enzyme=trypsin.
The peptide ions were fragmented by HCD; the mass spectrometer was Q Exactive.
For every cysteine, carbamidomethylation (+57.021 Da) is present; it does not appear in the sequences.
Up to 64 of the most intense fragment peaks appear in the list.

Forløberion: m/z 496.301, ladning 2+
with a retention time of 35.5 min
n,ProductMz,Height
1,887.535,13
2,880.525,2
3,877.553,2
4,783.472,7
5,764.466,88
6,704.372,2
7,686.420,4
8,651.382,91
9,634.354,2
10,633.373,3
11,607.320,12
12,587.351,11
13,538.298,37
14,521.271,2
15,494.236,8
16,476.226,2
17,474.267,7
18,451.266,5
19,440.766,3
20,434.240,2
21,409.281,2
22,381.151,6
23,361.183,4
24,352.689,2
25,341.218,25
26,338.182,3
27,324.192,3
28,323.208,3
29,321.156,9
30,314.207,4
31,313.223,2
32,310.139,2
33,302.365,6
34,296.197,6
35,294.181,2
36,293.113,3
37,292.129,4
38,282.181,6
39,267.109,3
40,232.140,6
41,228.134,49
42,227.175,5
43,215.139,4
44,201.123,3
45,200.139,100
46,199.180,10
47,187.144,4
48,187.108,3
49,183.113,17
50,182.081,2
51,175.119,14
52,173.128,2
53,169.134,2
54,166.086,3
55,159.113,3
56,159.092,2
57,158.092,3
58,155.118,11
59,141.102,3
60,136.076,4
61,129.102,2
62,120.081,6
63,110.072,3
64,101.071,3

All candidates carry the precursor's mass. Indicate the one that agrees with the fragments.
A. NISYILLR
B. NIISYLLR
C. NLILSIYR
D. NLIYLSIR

NLILSIYR, option C.

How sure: high
Peak assignments: 200.139 a2; 651.382 y5; 764.466 y6; 228.134 b2; 538.298 y4; 341.218 b3; 183.113 internal LS-H2O; 175.119 y1; 199.180 internal LI-CO; 321.156 y2-NH3; 296.197 internal ILS-H2O; 227.175 internal LI; 451.266 y3; 136.076 immonium Y; 314.207 internal ILS; 338.182 y2; 324.192 b3-NH3; 158.092 y1-NH3; 201.123 internal LS; 323.208 b3-H2O; 633.373 y5-H2O; 434.240 y3-NH3; 877.553 y7; 634.354 y5-NH3; 173.128 internal LS-CO; 313.223 a3; 521.271 y4-NH3